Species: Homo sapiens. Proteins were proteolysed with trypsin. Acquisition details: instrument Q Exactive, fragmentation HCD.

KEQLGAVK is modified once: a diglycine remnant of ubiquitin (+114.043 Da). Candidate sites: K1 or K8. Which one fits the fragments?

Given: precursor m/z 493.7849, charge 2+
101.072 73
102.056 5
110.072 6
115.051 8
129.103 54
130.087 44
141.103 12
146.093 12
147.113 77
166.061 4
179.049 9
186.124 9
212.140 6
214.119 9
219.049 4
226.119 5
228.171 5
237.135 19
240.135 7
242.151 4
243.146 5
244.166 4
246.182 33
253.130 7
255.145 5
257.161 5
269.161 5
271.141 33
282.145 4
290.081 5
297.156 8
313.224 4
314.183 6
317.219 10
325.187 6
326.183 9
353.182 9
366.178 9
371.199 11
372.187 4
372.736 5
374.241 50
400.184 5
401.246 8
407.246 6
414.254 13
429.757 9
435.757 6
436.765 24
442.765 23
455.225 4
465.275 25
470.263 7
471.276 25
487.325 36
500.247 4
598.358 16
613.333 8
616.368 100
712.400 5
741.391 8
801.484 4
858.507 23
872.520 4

With the modification at K1, the peptide reads K[+114.0429]EQLGAVK. Agreement with y1 at 147.113, y4 at 374.241 and y5 at 487.325 is found for K1 but not for K8.

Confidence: 0.99
Fragment assignments: y1 at 147.11 | imm. Q at 101.07 | y1-H2O at 129.10 | y4 at 374.24 | y1-NH3 at 130.09 | y5 at 487.33 | y2 at 246.18 | y6-NH3 at 598.36 | b6++ at 371.20 | y3 at 317.22 | b4 at 613.33 | b6 at 741.39 | imm. E at 102.06 | y2-H2O at 228.17 | b2 at 372.19 | y5++ at 244.17 | int. LGA at 242.15 | b3 at 500.25